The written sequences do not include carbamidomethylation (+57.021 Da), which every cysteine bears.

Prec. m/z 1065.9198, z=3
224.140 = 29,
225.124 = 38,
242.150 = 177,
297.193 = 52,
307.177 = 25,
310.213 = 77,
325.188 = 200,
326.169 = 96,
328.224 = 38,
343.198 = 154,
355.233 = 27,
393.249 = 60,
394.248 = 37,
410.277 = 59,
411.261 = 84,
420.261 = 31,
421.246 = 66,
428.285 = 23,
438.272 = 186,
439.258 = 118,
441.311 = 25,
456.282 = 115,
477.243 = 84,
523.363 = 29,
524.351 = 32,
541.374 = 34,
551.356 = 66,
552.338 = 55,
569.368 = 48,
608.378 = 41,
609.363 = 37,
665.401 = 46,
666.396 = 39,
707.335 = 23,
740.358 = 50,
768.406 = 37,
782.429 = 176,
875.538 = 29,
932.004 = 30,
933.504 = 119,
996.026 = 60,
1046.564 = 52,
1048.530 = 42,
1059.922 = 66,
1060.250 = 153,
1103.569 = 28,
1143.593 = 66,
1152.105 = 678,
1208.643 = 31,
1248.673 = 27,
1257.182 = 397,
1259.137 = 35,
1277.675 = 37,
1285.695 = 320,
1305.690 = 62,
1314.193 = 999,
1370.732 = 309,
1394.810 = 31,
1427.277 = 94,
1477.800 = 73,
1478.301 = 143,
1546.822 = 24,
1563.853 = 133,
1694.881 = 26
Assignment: QLTLLGGPIPNTGAALDFVLRDILTESAGSR
Posterior probability: 99%
Modified residues: none | Formula: C141H235N39O45 | Theoretical neutral mass: 3194.7299 Da | Precursor error: +2.4 ppm | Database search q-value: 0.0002 | Residues whose order the peaks leave open: Q1-L2, G13-A14, A15-D17, F18-R21, T25-E26, S27-R31
Peak assignments:
- 224.140: b2-H2O
- 225.124: b2-NH3
- 242.150: b2
- 310.213: internal LTL-H2O
- 325.188: b3-H2O
- 326.169: b3-NH3
- 328.224: internal LTL
- 343.198: b3
- 428.285: a4
- 438.272: b4-H2O
- 439.258: b4-NH3
- 441.311: internal LTLL
- 456.282: b4
- 477.243: y5
- 541.374: a5
- 551.356: b5-H2O
- 552.338: b5-NH3
- 569.368: b5
- 608.378: b6-H2O
- 609.363: b6-NH3
- 665.401: b7-H2O
- 707.335: y7
- 782.429: y14 2+
- 875.538: b9-H2O
- 932.004: y17 2+
- 933.504: y9
- 996.026: y19 2+
- 1046.564: y20 2+
- 1048.530: y10
- 1059.922: precursor-H2O 3+
- 1060.250: precursor-NH3 3+
- 1103.569: y21 2+
- 1143.593: y22-NH3 2+
- 1152.105: y22 2+
- 1208.643: y23 2+
- 1248.673: y24-NH3 2+
- 1257.182: y24 2+
- 1285.695: y25 2+
- 1305.690: y26-NH3 2+
- 1314.193: y26 2+
- 1370.732: y27 2+
- 1427.277: y28 2+
- 1477.800: y29 2+
- 1478.301: y29 2+ isotope
- 1546.822: y14-NH3
- 1563.853: y14

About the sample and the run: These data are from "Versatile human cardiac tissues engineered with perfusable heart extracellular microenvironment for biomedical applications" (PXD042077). Origin (species): Sus scrofa domesticus. Porcine hearts decellularized and processed to ECM hydrogel; bottom-up proteomics digestion; LC-MS/MS on Q Exactive HF. Experimental condition: material: decellularized heart extracellular matrix hydrogel. enzyme=trypsin. How were the spectra acquired? On Q Exactive HF, using HCD.